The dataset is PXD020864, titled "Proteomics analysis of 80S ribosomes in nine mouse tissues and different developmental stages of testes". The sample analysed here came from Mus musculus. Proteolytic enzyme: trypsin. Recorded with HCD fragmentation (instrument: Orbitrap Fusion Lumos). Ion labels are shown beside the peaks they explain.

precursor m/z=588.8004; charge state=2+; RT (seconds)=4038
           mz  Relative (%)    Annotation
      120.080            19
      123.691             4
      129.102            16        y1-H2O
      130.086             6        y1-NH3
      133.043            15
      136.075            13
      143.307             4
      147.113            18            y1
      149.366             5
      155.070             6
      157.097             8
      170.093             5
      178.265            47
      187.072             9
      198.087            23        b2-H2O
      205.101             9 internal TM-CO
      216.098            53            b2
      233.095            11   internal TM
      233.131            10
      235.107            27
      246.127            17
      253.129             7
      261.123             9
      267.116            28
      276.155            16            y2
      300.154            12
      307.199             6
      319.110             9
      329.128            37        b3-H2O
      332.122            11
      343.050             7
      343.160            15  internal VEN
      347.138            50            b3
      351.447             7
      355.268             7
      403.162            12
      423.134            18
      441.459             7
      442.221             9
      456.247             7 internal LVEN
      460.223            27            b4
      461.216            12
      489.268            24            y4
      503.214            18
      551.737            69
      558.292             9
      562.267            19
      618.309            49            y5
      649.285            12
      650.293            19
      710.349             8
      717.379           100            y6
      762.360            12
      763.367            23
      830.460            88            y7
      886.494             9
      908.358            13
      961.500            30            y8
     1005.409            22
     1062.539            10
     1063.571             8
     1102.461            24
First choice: (carb)-ATMLVENVEK
ID confidence: fairly high, 90%
Runners-up: none
Mods: carbamylation on the N-terminus
Chemical formula: C49H85N13O18S
Precursor mass error: +0.5 ppm
Share of listed intensity explained: 48%
Backbone bonds with an ion: 7 of 9
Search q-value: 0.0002
From protein: Long-chain-fatty-acid--CoA ligase 5 (Acsl5, Q8JZR0)
Residues: 191-200